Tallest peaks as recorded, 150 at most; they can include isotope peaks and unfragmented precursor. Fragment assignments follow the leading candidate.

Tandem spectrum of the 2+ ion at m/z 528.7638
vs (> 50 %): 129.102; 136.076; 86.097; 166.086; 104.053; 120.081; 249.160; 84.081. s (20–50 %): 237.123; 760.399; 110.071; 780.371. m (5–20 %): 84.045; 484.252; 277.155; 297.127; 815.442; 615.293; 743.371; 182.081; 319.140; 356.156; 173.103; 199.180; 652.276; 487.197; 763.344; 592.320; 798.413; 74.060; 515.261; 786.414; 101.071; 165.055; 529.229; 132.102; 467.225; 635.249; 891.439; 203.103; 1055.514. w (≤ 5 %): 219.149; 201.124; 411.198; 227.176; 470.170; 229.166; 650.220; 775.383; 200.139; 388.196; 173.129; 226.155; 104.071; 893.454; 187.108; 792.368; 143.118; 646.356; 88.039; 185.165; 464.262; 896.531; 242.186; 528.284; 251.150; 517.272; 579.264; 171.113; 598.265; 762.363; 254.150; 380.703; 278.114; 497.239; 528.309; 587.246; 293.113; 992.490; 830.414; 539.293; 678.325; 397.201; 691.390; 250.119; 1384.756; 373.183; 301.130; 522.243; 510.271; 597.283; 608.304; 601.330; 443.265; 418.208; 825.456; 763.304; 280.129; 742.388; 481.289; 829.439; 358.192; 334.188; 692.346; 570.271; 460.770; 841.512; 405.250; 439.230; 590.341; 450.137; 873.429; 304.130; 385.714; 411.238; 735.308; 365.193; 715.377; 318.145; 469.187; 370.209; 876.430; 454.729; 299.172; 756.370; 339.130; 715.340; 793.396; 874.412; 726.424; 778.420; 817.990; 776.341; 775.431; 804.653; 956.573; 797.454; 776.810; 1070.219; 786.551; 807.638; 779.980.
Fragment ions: 166.086 y1 +F, 297.127 y2 +M, 652.276 y6, 780.371 y7 +K, 893.454 y8 +L, 277.155 b2 +YL, 405.250 b3 +K, 646.356 b6 +PSG, 760.399 b7 +N, 380.703 b7(2+), 891.439 b8 +M, 635.249 y6-NH3, 762.363 y7-H2O, 763.344 y7-NH3, 876.430 y8-NH3, 742.388 b7-H2O, 743.371 b7-NH3, 873.429 b8-H2O, 874.412 b8-NH3, 249.160 a2, 226.155 internal KP, 242.186 internal LK, 356.156 internal PSGN, 370.209 internal KPSG, 487.197 internal PSGNM, 84.081 immonium K-NH3, 86.097 immonium L/I, 104.053 immonium M, 120.081 immonium F, 136.076 immonium Y
Peptide call: YLKPSGNMF (0.99)
Modifications: none; Formula: C49H73N11O13S; Calculated monoisotopic mass: 1055.5110 Da; Mass error: +1.9 ppm; Cleavages seen: 6 of 8; Source protein: Histone-arginine methyltransferase CARM1 (CARM1, Q86X55); Protein positions: 278-286; Neutral mass: 1055.513 Da
Apparently also in the isolation window: HAAGGQGLTVF, charge 2, m/z 529.28; its peaks: 522.243 b6, 579.264 b7, 692.346 b8, 793.396 b9

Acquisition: The study covers Homo sapiens and Human immunodeficiency virus 1. Digestion protocol: none (no protease). The mass spectrometer was Q Exactive HF.